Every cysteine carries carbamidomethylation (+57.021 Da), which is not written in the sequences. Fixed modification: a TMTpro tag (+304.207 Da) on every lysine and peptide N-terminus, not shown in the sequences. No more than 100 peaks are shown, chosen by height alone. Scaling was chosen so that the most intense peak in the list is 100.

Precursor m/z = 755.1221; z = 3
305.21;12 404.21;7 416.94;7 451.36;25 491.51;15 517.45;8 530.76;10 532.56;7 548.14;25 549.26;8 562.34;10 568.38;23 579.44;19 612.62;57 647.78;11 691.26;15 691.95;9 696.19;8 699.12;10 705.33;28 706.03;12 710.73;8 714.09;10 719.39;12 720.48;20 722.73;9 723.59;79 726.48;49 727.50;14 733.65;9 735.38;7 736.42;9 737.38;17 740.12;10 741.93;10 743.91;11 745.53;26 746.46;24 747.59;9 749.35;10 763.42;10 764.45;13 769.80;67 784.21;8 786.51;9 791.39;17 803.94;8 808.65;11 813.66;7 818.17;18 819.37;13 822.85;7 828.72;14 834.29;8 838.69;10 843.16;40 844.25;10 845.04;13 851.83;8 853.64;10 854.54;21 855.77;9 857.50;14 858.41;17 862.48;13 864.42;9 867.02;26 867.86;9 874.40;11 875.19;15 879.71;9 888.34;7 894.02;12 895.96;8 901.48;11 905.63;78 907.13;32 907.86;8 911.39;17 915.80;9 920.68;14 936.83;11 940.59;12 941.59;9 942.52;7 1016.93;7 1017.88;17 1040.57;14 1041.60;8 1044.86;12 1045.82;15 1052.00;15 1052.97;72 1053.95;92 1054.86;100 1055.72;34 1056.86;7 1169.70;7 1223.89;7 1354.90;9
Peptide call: KLMLEWQFQK
Confidence in the match: 99%
Intensity explained: 24% | Bond coverage: 7 of 9 | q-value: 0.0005 | Source protein: Afadin (AFDN, P55196) | Species: Homo sapiens | Precursor neutral mass: 2262.344 Da | Order not fixed by the main ion series: K1-M3
Explained peaks:
  451.36 y1
  491.51 b3(2+)
  548.14 b4(2+)
  562.34 y2-17
  579.44 y2
  612.62 b5(2+)
  726.48 y3
  727.50 y3 M+1
  749.35 precursor-18(3+)
  769.80 b7(2+)
  843.16 b8(2+)
  854.54 y4
  907.13 b9(2+)
  1040.57 y5
  1041.60 y5 M+1
  1169.70 y6
  1223.89 b5

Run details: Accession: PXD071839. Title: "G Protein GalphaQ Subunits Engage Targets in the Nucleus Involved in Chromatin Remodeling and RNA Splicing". The sample was prepared from Homo sapiens. Sample conditions: strain: HEK293A; material: cells; extract: streptavidin pulldown of biotinylated proteins; multiplexed conditions: Galphaq(Q209L)-TurboID, Galphaq(wild type)-TurboID, TurboID-CaaX control. Proteolysis: trypsin. Setup: Orbitrap Fusion, CID. Low-resolution MS/MS; allow 0.5 m/z on fragment masses.